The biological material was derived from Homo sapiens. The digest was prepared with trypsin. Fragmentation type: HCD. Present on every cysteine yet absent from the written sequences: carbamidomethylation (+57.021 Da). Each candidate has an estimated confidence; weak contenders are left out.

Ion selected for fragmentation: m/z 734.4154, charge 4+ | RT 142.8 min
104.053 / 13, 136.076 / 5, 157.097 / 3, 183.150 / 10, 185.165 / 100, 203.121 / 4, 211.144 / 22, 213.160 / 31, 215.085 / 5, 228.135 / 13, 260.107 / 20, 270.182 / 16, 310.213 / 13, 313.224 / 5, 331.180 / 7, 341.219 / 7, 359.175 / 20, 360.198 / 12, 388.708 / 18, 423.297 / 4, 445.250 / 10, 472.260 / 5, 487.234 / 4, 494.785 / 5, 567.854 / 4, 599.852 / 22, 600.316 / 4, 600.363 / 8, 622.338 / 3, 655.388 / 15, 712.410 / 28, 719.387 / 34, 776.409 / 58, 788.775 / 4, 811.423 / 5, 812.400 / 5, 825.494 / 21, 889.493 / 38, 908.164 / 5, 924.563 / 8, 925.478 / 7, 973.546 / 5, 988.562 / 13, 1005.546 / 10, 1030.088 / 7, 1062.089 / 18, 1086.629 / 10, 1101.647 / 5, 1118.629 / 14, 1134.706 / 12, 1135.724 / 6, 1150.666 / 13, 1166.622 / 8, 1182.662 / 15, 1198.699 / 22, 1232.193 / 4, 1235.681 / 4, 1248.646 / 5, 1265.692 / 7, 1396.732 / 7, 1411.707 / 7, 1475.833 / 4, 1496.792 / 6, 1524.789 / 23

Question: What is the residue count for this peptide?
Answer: Residues: 26.

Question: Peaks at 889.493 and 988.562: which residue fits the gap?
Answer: The residue mass of valine (V) is 99.068, which matches the gap of 99.069.

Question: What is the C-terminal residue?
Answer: K, lysine.

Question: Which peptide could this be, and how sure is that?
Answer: IVGAMVQIITYRDYLPLVLGPTAM(+15.99)RK (99%)

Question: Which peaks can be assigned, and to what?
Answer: 185.165: a2; 776.409: y7; 889.493: y8; 719.387: y6; 213.160: b2; 712.410: y7-CH4SO; 599.852: y11²⁺; 1198.699: y11; 211.144: internal-LP; 825.494: y8-CH4SO; 260.107: internal-GAM; 359.175: internal-MVQ; 1062.089: y18²⁺; 388.708: y7²⁺; 270.182: b3; 655.388: y6-CH4SO; 1182.662: y20²⁺; 1118.629: y19²⁺; 310.213: internal-PLV; 228.135: internal-VQ; 988.562: y9; 1150.666: y20-CH4SO²⁺; 104.053: imm M; 1134.706: y11-CH4SO; 360.198: y6²⁺; 183.150: internal-LP-CO; 1005.546: y17²⁺; 1086.629: y19-CH4SO²⁺; 445.250: y8²⁺; 924.563: y9-CH4SO; 341.219: b4; 1030.088: y18-CH4SO²⁺; 973.546: y17-CH4SO²⁺; 472.260: b5; 136.076: imm Y; 494.785: y9²⁺; 908.164: y24³⁺; 313.224: a4; 1101.647: y10; 567.854: y11-CH4SO²⁺; 1232.193: y21²⁺; 788.775: y20³⁺; 423.297: internal-LPLV; 157.097: internal-VG; 622.338: y5

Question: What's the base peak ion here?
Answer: Identity of m/z 185.165: a2 - the first 2 residues (IV), charge 1+, minus CO.

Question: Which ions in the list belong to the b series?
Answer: b2, b3, b4 and b5.

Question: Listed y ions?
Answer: y5, y6, y7, y8, y9, y10, y11, y17, y18, y19, y20, y21 and y24.

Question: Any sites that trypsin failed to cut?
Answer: Missed sites: 2, after R12 and R25.